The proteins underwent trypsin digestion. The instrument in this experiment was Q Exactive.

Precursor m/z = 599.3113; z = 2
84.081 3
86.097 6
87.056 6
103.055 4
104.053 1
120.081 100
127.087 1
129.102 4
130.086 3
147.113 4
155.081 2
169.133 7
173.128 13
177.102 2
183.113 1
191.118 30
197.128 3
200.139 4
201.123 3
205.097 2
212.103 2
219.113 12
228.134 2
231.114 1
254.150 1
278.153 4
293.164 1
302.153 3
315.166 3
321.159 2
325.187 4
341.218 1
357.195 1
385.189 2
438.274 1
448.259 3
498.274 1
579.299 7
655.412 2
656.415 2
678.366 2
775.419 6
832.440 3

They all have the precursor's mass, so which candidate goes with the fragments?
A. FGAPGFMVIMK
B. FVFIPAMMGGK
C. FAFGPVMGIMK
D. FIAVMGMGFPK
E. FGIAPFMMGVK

Pick C, FAFGPVMGIMK.

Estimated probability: 99%
What each peak is:
147.113  y1
278.153  y2
448.259  y4
579.299  y5
678.366  y6
775.419  y7
832.440  y8
219.113  b2
129.102  y1-H2O
130.086  y1-NH3
191.118  a2
127.087  internal GP-CO
155.081  internal GP
169.133  internal PV-CO
177.102  internal FG-CO
197.128  internal PV
205.097  internal FG
231.114  internal VM
254.150  internal GPV
302.153  internal MGI
385.189  internal GPVM
498.274  internal PVMGI
84.081  immonium K-NH3
86.097  immonium L/I
104.053  immonium M
120.081  immonium F